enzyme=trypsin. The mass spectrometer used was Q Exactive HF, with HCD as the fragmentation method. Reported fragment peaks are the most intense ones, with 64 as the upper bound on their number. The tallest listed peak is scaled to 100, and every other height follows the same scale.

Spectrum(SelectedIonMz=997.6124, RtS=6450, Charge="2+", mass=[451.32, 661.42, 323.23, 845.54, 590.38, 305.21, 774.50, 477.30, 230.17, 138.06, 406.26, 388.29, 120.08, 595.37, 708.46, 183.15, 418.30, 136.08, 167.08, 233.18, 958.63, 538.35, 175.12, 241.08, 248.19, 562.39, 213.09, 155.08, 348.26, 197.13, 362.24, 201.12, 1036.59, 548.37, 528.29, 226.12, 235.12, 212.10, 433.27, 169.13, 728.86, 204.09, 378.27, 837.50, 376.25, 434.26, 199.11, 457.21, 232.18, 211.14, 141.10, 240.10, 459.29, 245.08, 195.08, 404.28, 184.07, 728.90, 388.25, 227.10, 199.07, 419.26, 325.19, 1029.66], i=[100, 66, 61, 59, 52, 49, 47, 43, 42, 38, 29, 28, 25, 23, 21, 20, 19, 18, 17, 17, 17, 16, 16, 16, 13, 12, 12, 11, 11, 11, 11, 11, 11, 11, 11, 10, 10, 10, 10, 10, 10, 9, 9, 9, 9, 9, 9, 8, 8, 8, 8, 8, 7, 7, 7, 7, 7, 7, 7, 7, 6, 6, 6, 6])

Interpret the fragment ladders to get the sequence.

Precursor (2+) at m/z 997.6124: neutral mass 1993.210 Da.

y series (read from the C-terminus; start 19.018, water plus a proton):
y1 451.32: +432.30 = K(+304.21)
y2 538.35: +87.03 = S
y3 595.37: +57.02 = G
y4 708.46: +113.09 = L/I
y5 837.50: +129.04 = E
y7 1036.59: +199.09 = a gap that fits A + Q (order open)
Step from the final y ion to the whole peptide (MH+): 957.63 = a stretch that the mass alone does not identify

Beginning at a proton (1.007), read the b ions from the N-terminus:
b1 406.26: +405.25 = T with the terminal +304.21
b2 477.30: +71.04 = A
b3 590.38: +113.08 = L/I
b4 661.42: +71.04 = A
b5 774.50: +113.08 = L/I
b6 845.54: +71.04 = A
b7 958.63: +113.09 = L/I
b8 1029.66: +71.03 = A

Across the two ladders, b 1029.66 to the complement of y 837.50: 128.06 = Q

So the match is (tmtpro)-TALALAIAQELGSK(tmtpro), and its mass works out to 1993.207 Da. The mass differences alone cannot distinguish L from I.

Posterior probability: 99%
Peak identities: 451.32 y1 +K(tmtpro), 538.35 y2 +S, 595.37 y3 +G, 708.46 y4 +L, 837.50 y5 +E, 1036.59 y7 +AQ, 406.26 b1 +(tmtpro)-T, 477.30 b2 +A, 590.38 b3 +L, 661.42 b4 +A, 774.50 b5 +L, 845.54 b6 +A, 958.63 b7 +I, 1029.66 b8 +A, 459.29 b2-H2O, 378.27 a1, 562.39 a3, 305.21 tag ion